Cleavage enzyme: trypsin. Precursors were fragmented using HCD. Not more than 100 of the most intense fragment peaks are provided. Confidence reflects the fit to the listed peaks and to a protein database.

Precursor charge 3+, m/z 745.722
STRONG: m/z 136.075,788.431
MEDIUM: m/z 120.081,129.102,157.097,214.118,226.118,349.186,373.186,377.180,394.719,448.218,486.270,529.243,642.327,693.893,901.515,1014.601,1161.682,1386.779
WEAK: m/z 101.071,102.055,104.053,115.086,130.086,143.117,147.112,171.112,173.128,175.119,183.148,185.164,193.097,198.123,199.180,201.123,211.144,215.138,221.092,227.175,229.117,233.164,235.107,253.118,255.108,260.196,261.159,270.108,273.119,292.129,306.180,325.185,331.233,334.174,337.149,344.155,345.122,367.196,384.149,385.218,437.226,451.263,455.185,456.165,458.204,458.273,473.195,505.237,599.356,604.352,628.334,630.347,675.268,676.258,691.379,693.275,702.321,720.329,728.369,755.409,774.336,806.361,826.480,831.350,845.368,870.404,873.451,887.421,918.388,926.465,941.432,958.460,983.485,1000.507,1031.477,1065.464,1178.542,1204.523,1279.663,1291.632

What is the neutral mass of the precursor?
2234.144 Da = 3 × (m/z − 1.00728).

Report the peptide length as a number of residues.
It has 20 residues.

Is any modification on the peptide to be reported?
Yes, it carries carbamylation on the N-terminus and carbamidomethylation on C16.

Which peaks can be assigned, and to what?
ion	m/z
y7	788.431
immonium Y	136.075
immonium F	120.081
a1	129.102
b3	377.180
y8	901.515
b2	214.118
a3	349.186
internal-PQ	226.118
y7²⁺	394.719
b1	157.097
y12	1386.779
y9	1014.601
y12²⁺	693.893
b4	448.218
internal-PQFI	486.270
internal-PSC[Carbamidomethyl]IA	529.243
internal-PQF	373.186
internal-PSC[Carbamidomethyl]IAI	642.327
y1	147.112
internal-PQFII	599.356
y6	691.379
y3	331.233
internal-GY-CO	193.097
internal-II-CO	199.180
internal-FI	261.159
internal-IPSC[Carbamidomethyl]	458.204
internal-GYA	292.129
internal-IP-CO	183.148
y1-NH3	130.086
y8²⁺	451.263
immonium E	102.055
internal-GNT	273.119
internal-GNT-H2O	255.108
internal-PSC[Carbamidomethyl]	345.122
b7-H2O	702.321
y2	260.196
b7	720.329
internal-FI-CO	233.164
internal-IP	211.144
internal-GY	221.092
y5	604.352
immonium Q	101.071
b11-NH3	1204.523
internal-PQ-CO	198.123
b5	505.237
internal-YA	235.107
internal-AGNT	344.155
internal-II	227.175

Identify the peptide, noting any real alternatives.
[Carbamyl]-LGYAGNTEPQFIIPSC[Carbamidomethyl]IAIK
Match confidence: 99%
Lower-ranked matches: none

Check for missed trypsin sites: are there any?
None were missed.